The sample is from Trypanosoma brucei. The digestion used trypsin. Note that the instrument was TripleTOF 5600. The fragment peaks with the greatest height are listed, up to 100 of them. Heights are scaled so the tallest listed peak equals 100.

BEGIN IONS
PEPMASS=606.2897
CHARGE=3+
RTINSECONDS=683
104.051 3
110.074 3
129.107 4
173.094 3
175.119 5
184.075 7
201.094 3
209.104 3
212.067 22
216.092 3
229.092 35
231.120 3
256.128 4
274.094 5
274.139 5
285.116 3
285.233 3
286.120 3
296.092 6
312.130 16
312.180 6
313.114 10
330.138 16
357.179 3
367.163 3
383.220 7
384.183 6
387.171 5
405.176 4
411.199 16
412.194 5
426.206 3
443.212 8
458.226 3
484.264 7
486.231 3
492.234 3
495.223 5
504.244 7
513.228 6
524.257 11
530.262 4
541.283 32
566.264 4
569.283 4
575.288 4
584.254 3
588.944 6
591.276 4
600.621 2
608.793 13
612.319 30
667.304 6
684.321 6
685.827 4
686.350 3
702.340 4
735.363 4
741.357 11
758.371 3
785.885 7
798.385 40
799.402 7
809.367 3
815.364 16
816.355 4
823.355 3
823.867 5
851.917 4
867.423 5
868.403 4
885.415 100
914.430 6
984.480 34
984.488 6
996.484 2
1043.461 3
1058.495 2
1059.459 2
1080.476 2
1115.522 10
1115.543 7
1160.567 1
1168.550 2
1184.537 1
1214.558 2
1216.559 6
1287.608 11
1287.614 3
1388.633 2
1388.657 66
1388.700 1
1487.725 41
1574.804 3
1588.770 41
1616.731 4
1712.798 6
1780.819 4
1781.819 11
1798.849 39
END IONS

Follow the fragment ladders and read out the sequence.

Precursor (3+) at m/z 606.2897: neutral mass 1815.847 Da.

The y series is read from the C-terminus and starts from water plus a proton (19.018):
y1 175.119: +156.101 = R
y2 312.180: +137.061 = H
y3 383.220: +71.040 = A
y4 484.264: +101.044 = T
y5 541.283: +57.019 = G
y6 612.319: +71.036 = A
y7 741.357: +129.038 = E
y8 798.385: +57.028 = G
y9 885.415: +87.030 = S
y10 984.488: +99.073 = V
y11 1115.522: +131.034 = M
y12 1216.559: +101.037 = T
y13 1287.614: +71.055 = A
y14 1388.657: +101.043 = T
y15 1487.725: +99.068 = V
y16 1588.770: +101.045 = T
Taking the last y ion from MH+ leaves 228.08 = a mass that would fit M + P, or N + N

b ions read from the N-terminal end; the starting point is a proton (1.007):
b2 229.092: +228.085 = a mass that would fit M + P, or N + N
b3 330.138: +101.046 = T
b5 530.262: +200.124 = a mass that would fit L/I + S, or T + V
b7 702.340: +172.078 = a mass that would fit A + T

The steps fix [228.085]TVTATMVSGEAGTAHR, where a mass stands for residues that they leave open.

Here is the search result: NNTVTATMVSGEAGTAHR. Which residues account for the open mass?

The gap of 228.085 is NN, calculated 228.086.
Total: 1815.853 Da calculated, 1815.847 Da from the precursor.

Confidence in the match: almost certain, 99%
Identified fragments: 175.12 [y1]; 312.18 [y2]; 383.22 [y3]; 484.26 [y4]; 541.28 [y5]; 612.32 [y6]; 741.36 [y7]; 798.39 [y8]; 885.42 [y9]; 443.21 [y9^2+]; 984.49 [y10]; 1115.52 [y11]; 1216.56 [y12]; 608.79 [y12^2+]; 1287.61 [y13]; 1388.66 [y14]; 1487.73 [y15]; 1588.77 [y16]; 851.92 [y17^2+]; 229.09 [b2]; 330.14 [b3]; 530.26 [b5]; 702.34 [b7]; 524.26 [y5-17]; 868.40 [y9-17]; 685.83 [y14-18^2+]; 735.36 [y15-18^2+]; 785.89 [y16-18^2+]; 212.07 [b2-17]; 312.13 [b3-18]; 313.11 [b3-17]; 411.20 [b4-18]; 513.23 [b5-17]; 684.32 [b7-18]; 815.36 [b8-18]; 816.36 [b8-17]; 914.43 [b9-18]; 1058.50 [b11-18]; 1059.46 [b11-17]; 201.09 [a2]; 600.62 [p-17^3+]; 173.09 [TA internal]; 209.10 [AH internal]; 256.13 [TAT-18 internal]; 274.14 [TAT internal]; 405.18 [TATM internal]; 104.05 [imm(M)]; 110.07 [imm(H)]